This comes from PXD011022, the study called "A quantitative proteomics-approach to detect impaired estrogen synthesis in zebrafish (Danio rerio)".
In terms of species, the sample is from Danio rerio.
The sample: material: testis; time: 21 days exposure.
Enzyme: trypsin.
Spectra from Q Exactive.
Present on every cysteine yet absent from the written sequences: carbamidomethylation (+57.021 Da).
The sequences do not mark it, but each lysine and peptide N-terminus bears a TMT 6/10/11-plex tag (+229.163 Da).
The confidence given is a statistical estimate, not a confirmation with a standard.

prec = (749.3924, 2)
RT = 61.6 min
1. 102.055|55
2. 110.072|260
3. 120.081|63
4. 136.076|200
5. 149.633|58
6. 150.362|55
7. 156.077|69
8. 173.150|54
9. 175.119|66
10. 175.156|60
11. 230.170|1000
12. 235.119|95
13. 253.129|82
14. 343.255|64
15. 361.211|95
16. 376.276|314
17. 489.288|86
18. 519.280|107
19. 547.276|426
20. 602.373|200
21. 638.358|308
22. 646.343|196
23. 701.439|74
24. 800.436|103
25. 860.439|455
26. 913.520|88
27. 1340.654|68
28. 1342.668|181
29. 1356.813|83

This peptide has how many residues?
Residue count: 9.

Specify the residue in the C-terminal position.
Lysine, i.e. K.

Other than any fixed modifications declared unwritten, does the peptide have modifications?
The answer is no.

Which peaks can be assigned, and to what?
376.276 y(1) +K, 638.358 y(3) +MM, 361.211 b(1) +M, 547.276 b(3) +GE, 646.343 b(4) +V, 860.439 b(6) +VD, 519.280 a(3), 102.055 imm(E), 230.170 intact tag

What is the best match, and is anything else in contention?
MGEVVDMMK, probability 0.99